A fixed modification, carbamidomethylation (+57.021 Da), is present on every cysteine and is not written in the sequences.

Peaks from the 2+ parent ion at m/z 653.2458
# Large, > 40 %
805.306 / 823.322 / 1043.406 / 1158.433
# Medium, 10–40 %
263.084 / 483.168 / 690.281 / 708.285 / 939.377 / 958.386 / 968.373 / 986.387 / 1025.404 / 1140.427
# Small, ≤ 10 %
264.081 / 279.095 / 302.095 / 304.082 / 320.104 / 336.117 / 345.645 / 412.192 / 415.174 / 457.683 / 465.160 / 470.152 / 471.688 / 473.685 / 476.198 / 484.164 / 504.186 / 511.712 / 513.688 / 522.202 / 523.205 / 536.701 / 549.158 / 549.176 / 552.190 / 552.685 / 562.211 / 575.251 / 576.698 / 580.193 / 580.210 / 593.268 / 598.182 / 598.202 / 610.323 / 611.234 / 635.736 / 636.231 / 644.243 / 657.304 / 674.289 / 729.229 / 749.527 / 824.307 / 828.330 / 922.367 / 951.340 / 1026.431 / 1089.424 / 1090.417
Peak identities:
  263.084 y2
  279.095 int(YD)
  302.095 y3-H2O
  320.104 y3
  336.117 int(DYG)
  345.645 b6-H2O++
  412.192 b4-H2O
  465.160 y4-H2O
  483.168 y4
  513.688 b9-NH3++
  522.202 b9++
  536.701 y9-NH3++
  575.251 b5-H2O
  580.193 y5-H2O
  580.210 y10-NH3++
  593.268 b5
  598.202 y5
  644.243 precursor-H2O++
  690.281 b6-H2O
  708.285 b6
  805.306 b7-H2O
  823.322 b7
  958.386 a8
  968.373 b8-H2O
  986.387 b8
  1025.404 b9-H2O
  1043.406 b9
  1089.424 y9
  1140.427 b10-H2O
  1158.433 b10
Candidate: ESGRYDDYGDE 99%
Chemical formula: C53H72N14O25
Calculated mass: 1304.4793 Da
Explained intensity: 73%
Bonds covered: 7 of 10
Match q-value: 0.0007
Protein's organism: Caulobacter vibrioides
Precursor neutral mass: 1304.477 Da
Residues whose order the peaks leave open: E1-S2, G3-Y5

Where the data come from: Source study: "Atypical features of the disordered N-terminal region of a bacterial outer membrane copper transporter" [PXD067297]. Sampled organism(s): Caulobacter vibrioides NA1000. Experimental condition: strain: NA1000; medium: PYE. Proteins were proteolysed with trypsin. Spectrometer: timsTOF Pro.